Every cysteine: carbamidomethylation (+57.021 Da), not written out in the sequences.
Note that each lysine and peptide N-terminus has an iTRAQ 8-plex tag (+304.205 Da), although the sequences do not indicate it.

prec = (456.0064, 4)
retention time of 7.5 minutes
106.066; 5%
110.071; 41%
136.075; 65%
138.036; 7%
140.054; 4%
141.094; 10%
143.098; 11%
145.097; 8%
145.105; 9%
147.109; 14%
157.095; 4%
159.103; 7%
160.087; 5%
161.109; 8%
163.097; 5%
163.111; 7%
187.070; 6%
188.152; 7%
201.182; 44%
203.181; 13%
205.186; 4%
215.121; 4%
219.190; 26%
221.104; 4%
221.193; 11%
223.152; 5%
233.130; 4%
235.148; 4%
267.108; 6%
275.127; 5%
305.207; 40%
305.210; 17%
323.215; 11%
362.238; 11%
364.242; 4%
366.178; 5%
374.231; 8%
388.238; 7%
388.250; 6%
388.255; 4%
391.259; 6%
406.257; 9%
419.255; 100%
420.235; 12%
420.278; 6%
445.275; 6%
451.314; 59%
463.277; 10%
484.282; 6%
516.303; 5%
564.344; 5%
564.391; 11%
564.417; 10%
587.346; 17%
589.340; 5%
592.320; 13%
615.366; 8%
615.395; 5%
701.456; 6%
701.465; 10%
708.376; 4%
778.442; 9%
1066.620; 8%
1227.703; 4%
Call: TGEYVEHHLK - 99%
Modifications: only the fixed ones
Molecular formula: C68[13C]14H129N21[15N]2O23
Calculated monoisotopic mass: 1820.0042 Da
Cleavages seen: 8 of 9
Annotation: immonium Y (136.075); y1 (451.314); immonium H (110.071); intact tag (305.210); b3 (592.320); y2 (564.391); b2 (463.277); b1 (406.257); y6 (1066.620); y5++ (484.282); y3 (701.456); y9++ (708.376)

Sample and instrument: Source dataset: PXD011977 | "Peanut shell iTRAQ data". In terms of species, the sample is from Arachis hypogaea. Recorded for this sample: run type: fraction series; material: shell; extract: high-pH reversed-phase peptide fraction; itraq channels: mixed treatment conditions. Peptides were produced with trypsin as the protease. Which instrument? TripleTOF 5600.